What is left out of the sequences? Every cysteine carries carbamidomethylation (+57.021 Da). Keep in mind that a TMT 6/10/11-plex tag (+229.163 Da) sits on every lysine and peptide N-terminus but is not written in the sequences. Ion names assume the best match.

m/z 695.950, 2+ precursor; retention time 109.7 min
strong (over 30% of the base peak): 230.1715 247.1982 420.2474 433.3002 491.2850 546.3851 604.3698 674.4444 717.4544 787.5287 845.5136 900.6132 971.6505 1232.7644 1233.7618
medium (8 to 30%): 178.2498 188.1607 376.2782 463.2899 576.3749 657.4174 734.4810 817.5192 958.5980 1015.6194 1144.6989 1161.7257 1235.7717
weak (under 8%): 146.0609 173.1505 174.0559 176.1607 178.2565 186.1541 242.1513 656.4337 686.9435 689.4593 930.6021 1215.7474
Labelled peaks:
| m/z | ion |
|---|---|
| 376.28 | y1 |
| 433.30 | y2 |
| 546.39 | y3 |
| 674.44 | y4 |
| 787.53 | y5 |
| 900.61 | y6 |
| 971.65 | y7 |
| 420.25 | b1 |
| 491.29 | b2 |
| 604.37 | b3 |
| 717.45 | b4 |
| 845.51 | b5 |
| 958.60 | b6 |
| 1015.62 | b7 |
| 656.43 | y4-H2O |
| 657.42 | y4-NH3 |
| 463.29 | a2 |
| 576.37 | a3 |
| 689.46 | a4 |
| 817.52 | a5 |
| 930.60 | a6 |
| 686.94 | prec-H2O 2+ |
| 242.15 | int(LQ) |
| 230.17 | cleaved tag |
Proposed peptide: W(kyn)ALLQLGK
Assignment confidence: high, 90%
Other candidates: none close
PTMs: oxidation to kynurenine on W1 | Theoretical neutral mass: 1389.8750 Da | Bond coverage: 7 of 7 | Protein match: Isoleucine--tRNA ligase (ileS, B8FT35) | Species: Desulfitobacterium hafniense | Precursor neutral mass: 1389.885 Da

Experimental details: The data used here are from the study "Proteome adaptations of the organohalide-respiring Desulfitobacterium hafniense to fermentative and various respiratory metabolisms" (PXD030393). The sample analysed here came from Desulfitobacterium hafniense DCB-2. The proteins underwent trypsin digestion. Fragmentation: HCD; instrument: Orbitrap Fusion Lumos.